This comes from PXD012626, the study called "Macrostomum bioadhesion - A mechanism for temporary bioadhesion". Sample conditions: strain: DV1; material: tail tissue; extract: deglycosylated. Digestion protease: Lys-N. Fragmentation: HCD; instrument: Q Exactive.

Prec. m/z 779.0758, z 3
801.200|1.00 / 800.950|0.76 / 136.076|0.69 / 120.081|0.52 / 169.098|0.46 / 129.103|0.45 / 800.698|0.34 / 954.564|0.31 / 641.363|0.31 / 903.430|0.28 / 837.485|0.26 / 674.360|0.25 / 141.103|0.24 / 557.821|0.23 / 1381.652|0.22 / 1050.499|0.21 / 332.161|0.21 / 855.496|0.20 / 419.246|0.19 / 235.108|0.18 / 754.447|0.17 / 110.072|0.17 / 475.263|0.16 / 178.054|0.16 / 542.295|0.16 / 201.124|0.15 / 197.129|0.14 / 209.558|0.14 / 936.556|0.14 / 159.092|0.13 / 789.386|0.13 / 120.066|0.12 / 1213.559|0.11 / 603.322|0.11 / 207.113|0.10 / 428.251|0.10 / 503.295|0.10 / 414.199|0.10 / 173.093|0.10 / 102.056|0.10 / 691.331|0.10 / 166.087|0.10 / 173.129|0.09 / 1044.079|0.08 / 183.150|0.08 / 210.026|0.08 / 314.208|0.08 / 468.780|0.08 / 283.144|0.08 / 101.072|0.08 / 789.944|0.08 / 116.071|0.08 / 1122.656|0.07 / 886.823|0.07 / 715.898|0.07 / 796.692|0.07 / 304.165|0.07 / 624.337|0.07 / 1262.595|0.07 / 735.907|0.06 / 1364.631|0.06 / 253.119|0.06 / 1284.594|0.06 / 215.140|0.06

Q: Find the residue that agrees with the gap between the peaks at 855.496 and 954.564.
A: Spacing 99.068 -> valine (V), residue mass 99.068.

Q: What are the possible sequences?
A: KVENAVITVPAYFNDAQRQAT [near certain, 99%]

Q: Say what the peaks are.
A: imm(Q) (101.072), y1-H2O (102.056), y1 (120.066), imm(F) (120.081), imm(Y) (136.076), internal-PA-CO (141.103), internal-PA (169.098), y2-H2O (173.093), internal-TV-CO (173.129), internal-VP (197.129), internal-TV (201.124), internal-AY-CO (207.113), internal-IT (215.140), internal-AY (235.108), internal-VIT (314.208), internal-PAY (332.161), internal-VENA (414.199), b8-H2O++ (419.246), b8++ (428.251), b9-H2O++ (468.780), y4 (475.263), b5 (542.295), y5 (603.322), b6-NH3 (624.337), b6 (641.363), y6 (674.360), y12++ (691.331), b7 (754.447), y7 (789.386), b8-H2O (837.485), b8 (855.496), y8 (903.430), b9-H2O (936.556), b9 (954.564), y9 (1050.499), b11 (1122.656), y10 (1213.559), y11 (1284.594), y12-NH3 (1364.631), y12 (1381.652)